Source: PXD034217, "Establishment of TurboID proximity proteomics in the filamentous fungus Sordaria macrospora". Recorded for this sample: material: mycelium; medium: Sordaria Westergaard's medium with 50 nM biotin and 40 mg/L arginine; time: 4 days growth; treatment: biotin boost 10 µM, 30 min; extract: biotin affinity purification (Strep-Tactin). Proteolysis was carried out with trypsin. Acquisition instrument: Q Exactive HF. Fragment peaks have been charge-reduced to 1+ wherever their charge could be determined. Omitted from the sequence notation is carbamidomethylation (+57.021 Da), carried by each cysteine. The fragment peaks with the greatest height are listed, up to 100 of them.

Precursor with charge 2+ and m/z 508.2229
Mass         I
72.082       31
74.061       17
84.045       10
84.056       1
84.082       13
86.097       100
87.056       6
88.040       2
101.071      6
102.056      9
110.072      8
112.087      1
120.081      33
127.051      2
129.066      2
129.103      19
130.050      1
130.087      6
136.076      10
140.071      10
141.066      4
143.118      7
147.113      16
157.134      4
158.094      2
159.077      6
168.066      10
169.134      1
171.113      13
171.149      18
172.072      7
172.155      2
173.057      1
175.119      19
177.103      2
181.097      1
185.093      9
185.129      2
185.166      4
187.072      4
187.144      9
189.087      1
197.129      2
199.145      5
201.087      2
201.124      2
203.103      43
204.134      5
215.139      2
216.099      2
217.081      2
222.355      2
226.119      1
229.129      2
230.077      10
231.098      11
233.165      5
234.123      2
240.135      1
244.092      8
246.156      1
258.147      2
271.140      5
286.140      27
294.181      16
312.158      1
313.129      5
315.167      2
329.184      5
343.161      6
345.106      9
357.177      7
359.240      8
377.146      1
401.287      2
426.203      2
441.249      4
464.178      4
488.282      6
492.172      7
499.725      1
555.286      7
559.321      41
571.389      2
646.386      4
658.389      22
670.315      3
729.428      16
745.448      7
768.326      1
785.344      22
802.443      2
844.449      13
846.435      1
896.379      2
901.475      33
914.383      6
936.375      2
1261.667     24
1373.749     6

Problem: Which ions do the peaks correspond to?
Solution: a2 203.103; imm. F 120.081; y6 785.344; y1-H2O 129.103; a1 74.061; y2 294.181; y1 147.113; imm. K-NH3 84.082; b2 231.098; imm. E-H2O 84.045; imm. E 102.056; internal DDN 345.106; y4 555.286; internal DDNF 492.172; imm. N 87.056; y1-NH3 130.087; y7 914.383; y3 441.249; y5 670.315; imm. D 88.040; y7-H2O 896.379; internal DNF 377.146; y6-NH3 768.326

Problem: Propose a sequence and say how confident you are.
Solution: TEDDNFFK
ID confidence: very strong, 99%

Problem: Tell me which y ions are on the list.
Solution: y1, y2, y3, y4, y5, y6 and y7.

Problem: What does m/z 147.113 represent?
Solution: The ion y1 gives the peak at m/z 147.113; it corresponds to the last residue (K), charge 1+.

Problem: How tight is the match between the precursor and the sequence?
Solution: The m/z should be 508.2220 in theory, so the error is +1.8 ppm.

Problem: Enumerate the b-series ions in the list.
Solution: b2.